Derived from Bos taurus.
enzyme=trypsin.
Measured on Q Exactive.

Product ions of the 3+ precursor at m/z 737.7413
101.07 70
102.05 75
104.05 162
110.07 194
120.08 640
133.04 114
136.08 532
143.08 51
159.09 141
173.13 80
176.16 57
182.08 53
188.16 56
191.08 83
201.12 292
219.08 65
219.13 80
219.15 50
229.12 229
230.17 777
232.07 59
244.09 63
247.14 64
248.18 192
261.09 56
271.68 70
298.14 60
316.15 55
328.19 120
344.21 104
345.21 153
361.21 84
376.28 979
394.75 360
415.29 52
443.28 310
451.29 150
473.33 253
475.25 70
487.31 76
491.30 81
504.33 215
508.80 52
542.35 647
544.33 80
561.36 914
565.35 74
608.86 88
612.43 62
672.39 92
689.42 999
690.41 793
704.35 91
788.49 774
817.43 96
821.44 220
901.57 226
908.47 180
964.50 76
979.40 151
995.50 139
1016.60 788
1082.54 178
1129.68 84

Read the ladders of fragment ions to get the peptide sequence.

Neutral mass 2210.202 Da (precursor m/z 737.7413, 3+).

The y ions, taken from the C-terminus, build up from water plus a proton (19.018):
y1 376.28: +357.26 = K(+229.16)
y2 504.33: +128.05 = Q
y3 561.36: +57.03 = G
y5 821.44: +260.08 = maybe E + M; order not shown
y6 908.47: +87.03 = S
y7 995.50: +87.03 = S
y8 1082.54: +87.04 = S
End of the y ladder to MH+: 1128.67 = a gap, left open

We read the b series from the N-terminus, starting from a proton (1.007):
b1 344.21: +343.20 = N with the terminal +229.16
b2 443.28: +99.07 = V
b3 542.35: +99.07 = V
b4 689.42: +147.07 = F
b5 788.49: +99.07 = V
b6 901.57: +113.08 = L/I
b7 1016.60: +115.03 = D
b8 1129.68: +113.08 = L/I

Partial sequence: (tmt)-NVVFVLDLSSS[gap 260.08]GQK(tmt). I and L are not distinguished.

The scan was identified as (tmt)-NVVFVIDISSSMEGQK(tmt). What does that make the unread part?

ME accounts for the 260.08 gap (calc. 260.083).
Its calculated mass is 2210.202 Da, and the precursor gives 2210.202.

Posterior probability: 99%
Peak assignments: 101.07 = immonium Q; 102.05 = immonium E; 104.05 = immonium M; 120.08 = immonium F; 173.13 = int IS-CO; 191.08 = int SM-CO; 201.12 = int IS; 219.08 = int SM; 219.15 = int VF-CO; 229.12 = int ID; 230.17 = whole tag; 247.14 = int VF; 261.09 = int ME; 298.14 = int DIS-H2O; 316.15 = int DIS; 328.19 = int VID; 344.21 = b1; 376.28 = y1; 415.29 = a2; 443.28 = b2; 475.25 = int FVID; 487.31 = y2-NH3; 504.33 = y2; 542.35 = b3; 544.33 = y3-NH3; 561.36 = y3; 672.39 = b4-NH3; 689.42 = b4; 788.49 = b5; 821.44 = y5; 901.57 = b6; 908.47 = y6; 995.50 = y7; 1016.60 = b7; 1082.54 = y8; 1129.68 = b8